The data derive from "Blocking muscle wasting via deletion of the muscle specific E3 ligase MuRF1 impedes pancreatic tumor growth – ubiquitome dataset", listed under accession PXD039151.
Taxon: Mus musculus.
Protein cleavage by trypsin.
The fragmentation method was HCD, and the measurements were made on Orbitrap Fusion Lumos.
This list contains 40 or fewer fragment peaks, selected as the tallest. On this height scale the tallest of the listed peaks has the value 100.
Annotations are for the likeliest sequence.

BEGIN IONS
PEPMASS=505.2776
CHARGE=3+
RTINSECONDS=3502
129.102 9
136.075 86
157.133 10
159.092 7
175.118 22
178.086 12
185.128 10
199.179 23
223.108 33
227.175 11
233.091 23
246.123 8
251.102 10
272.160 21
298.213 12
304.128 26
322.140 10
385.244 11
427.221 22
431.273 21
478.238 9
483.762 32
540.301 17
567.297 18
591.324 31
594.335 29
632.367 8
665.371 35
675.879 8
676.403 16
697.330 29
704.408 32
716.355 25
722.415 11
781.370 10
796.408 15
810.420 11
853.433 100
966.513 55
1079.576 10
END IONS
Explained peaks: 175.12 (y1 +R); 431.27 (y4 +GAK); 594.34 (y5 +Y); 665.37 (y6 +A); 796.41 (y7 +M); 853.43 (y8 +G); 427.22 (y8 2+); 966.51 (y9 +I); 483.76 (y9 2+); 540.30 (y10 2+ +I); 632.37 (y12 2+ +AL); 675.88 (y13 2+ +S); 251.10 (b2 +YS); 322.14 (b3 +A); 233.09 (b2-H2O); 304.13 (b3-H2O); 223.11 (a2); 157.13 (internal AL-CO); 185.13 (internal AL); 199.18 (internal LI-CO); 227.18 (internal LI); 272.16 (internal SAL); 298.21 (internal ALI); 385.24 (internal SALI); 136.08 (imm Y)
Peptide candidates:
* YSALIIGMAYGAKR (very strong, 99%)
Elemental formula: C69H112N18O18S
Calculated monoisotopic mass: 1512.8123 Da
Share of listed intensity explained: 73%
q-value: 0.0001
Protein match: ATP synthase F(0) complex subunit e, mitochondrial (Atp5me, Q06185)
Protein positions: 16-29
Measured neutral mass: 1512.811 Da
Order taken from the database: G11-K13